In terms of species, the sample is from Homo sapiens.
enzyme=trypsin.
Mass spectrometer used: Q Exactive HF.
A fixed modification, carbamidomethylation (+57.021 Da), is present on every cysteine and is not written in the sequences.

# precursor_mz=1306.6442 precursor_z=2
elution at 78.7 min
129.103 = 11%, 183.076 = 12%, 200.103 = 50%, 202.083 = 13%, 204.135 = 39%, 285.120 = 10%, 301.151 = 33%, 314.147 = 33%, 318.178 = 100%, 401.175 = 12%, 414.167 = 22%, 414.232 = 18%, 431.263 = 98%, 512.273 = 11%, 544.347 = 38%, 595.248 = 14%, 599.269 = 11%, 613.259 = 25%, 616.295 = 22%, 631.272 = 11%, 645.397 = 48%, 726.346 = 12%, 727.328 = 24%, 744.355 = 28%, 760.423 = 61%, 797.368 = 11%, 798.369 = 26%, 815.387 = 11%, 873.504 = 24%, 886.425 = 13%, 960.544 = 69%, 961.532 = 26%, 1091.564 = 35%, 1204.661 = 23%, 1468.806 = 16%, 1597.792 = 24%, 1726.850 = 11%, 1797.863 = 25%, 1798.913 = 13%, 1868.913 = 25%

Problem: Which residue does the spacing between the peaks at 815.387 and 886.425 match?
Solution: gap=71.038; residue=alanine (A); residue mass=71.037

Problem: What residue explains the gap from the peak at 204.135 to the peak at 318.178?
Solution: Here the gap is 114.043, a match for asparagine (N) with its residue mass of 114.043.

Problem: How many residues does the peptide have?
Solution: Residue count: 24.

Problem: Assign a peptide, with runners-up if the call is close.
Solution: AQNSTELAAEEYTLMSIDTIINGK (very strong)

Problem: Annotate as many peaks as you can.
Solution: 204.135 y2 +GK; 318.178 y3 +N; 431.263 y4 +I; 544.347 y5 +I; 645.397 y6 +T; 760.423 y7 +D; 873.504 y8 +I; 960.544 y9 +S; 1091.564 y10 +M; 1204.661 y11 +L; 1597.792 y14 +EYT; 1726.850 y15 +E; 1797.863 y16 +A; 1868.913 y17 +A; 200.103 b2 +AQ; 314.147 b3 +N; 401.175 b4 +S; 631.272 b6 +TE; 744.355 b7 +L; 815.387 b8 +A; 886.425 b9 +A; 129.103 y1-H2O; 301.151 y3-NH3; 414.232 y4-NH3; 183.076 b2-NH3; 613.259 b6-H2O; 726.346 b7-H2O; 727.328 b7-NH3; 797.368 b8-H2O; 798.369 b8-NH3; 202.083 NS internal

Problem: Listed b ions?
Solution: b2, b3, b4, b6, b7, b8 and b9.

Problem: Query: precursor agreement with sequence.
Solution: A theoretical m/z of 1306.6416 puts the error at +2.0 ppm.

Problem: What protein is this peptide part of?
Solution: Glutamate--cysteine ligase catalytic subunit (GCLC, P48506), residues 504 to 527.

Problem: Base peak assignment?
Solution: m/z 318.178 is y3: the last 3 residues (NGK), charge 1+.